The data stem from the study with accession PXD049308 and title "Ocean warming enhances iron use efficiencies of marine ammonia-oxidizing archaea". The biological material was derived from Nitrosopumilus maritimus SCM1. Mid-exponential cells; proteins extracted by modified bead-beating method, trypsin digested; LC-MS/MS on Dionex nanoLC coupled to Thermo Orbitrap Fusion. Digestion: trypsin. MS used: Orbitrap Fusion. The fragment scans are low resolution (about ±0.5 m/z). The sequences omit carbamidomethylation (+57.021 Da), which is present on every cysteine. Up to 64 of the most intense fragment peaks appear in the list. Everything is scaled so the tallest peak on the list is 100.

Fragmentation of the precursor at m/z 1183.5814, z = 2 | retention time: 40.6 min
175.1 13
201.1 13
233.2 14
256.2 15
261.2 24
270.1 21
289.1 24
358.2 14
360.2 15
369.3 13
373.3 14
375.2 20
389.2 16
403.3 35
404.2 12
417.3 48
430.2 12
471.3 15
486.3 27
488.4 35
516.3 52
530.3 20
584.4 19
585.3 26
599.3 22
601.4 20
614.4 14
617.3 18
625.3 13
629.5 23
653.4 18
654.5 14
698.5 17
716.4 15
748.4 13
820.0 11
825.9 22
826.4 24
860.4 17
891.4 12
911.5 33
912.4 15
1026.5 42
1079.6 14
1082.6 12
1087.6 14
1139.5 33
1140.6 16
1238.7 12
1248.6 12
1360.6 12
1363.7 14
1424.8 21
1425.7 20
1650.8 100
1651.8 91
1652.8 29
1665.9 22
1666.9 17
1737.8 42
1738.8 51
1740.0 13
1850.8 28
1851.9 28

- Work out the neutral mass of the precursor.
  Using (m/z − 1.00728) × 2, the mass is 2365.148 Da.

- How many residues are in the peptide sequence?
  21 residues in total.

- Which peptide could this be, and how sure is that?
  IFVGVLSPEGEVIDYTNEDNR
Est. probability: 0.99

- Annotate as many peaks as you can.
  175.1 is y1 | 289.1 is y2 | 748.4 is y6 | 911.5 is y7 | 1026.5 is y8 | 1139.5 is y9 | 1238.7 is y10 | 1424.8 is y12 | 1650.8 is y14 | 825.9 is y14(2+) | 1737.8 is y15 | 1850.8 is y16 | 261.2 is b2 | 360.2 is b3 | 417.3 is b4 | 516.3 is b5 | 629.5 is b6 | 716.4 is b7 | 698.5 is b7-H2O | 233.2 is a2 | 389.2 is a4 | 488.4 is a5 | 601.4 is a6 | 912.4 is y7+i | 1140.6 is y9+i | 1425.7 is y12+i | 1651.8 is y14+i | 1738.8 is y15+i | 1851.9 is y16+i

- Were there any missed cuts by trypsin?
  The peptide contains none.

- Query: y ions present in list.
  y1, y2, y6, y7, y8, y9, y10, y12, y14, y15 and y16.